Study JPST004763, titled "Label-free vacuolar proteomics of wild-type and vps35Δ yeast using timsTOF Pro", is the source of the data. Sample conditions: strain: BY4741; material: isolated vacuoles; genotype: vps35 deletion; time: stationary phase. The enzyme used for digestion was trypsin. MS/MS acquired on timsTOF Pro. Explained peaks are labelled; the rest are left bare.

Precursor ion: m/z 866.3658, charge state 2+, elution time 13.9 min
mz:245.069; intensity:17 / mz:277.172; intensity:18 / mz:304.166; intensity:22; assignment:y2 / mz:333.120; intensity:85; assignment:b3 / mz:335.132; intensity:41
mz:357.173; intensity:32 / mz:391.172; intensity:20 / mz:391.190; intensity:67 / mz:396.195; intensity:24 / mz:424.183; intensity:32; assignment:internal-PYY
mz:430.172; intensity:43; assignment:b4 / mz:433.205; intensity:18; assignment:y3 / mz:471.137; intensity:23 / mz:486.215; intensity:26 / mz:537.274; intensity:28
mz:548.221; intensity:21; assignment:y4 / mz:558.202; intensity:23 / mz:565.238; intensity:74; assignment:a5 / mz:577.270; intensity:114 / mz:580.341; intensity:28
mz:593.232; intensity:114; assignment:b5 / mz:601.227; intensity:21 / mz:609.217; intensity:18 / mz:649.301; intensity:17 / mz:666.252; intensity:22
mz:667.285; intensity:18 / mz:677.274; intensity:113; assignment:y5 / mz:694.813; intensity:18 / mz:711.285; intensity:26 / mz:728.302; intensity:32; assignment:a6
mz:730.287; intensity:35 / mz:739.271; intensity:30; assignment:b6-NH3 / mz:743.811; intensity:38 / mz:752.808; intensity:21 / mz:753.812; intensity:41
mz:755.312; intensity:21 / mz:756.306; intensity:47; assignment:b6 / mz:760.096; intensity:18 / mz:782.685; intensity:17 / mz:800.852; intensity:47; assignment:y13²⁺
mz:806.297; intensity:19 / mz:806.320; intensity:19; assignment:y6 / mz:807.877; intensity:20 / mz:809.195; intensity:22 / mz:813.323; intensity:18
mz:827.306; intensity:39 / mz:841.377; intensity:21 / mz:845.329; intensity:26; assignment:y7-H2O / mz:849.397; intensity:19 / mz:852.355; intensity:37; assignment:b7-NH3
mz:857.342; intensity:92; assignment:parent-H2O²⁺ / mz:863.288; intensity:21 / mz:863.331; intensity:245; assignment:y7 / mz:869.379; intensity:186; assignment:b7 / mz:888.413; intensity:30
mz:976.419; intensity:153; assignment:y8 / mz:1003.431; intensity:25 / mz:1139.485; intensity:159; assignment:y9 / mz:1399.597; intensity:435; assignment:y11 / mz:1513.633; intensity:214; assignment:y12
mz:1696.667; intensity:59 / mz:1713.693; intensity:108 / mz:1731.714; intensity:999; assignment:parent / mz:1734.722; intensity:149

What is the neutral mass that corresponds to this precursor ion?
Using (m/z − 1.00728) × 2, the mass is 1730.717 Da.

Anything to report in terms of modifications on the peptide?
No, nothing to report.

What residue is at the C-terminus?
The residue is arginine (R).

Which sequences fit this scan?
MSNPYYLGEEDEER, probability 90%

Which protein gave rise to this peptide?
AP-3 complex subunit delta (APL5, Q08951), residues 726 to 739.

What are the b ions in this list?
b3, b4, b5, b6 and b7.

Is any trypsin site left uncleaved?
Missed sites: 0.